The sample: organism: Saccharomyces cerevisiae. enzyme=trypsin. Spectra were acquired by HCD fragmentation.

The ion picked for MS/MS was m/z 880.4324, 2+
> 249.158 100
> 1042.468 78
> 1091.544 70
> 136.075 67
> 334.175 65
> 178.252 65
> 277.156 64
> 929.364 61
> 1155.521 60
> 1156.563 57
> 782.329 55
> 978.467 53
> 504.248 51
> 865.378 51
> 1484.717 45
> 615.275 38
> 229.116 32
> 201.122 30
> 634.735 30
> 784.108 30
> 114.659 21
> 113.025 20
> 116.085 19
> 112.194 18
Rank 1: LYGASLLLM(ox)YDGDANK
Posterior probability: 90%
Elemental formula: C78H122N18O26S
Calculated monoisotopic mass: 1758.8498 Da
Stretches of unproven order: L1-Y2, A4-L6, Y10-D11, G12-K16
Matched peaks: y5 at 504.248 | y7 at 782.329 | y8 at 929.364 | y9 at 1042.468 | y10 at 1155.521 | b2 at 277.156 | b3 at 334.175 | a2 at 249.158 | SL internal at 201.122 | immonium Y at 136.075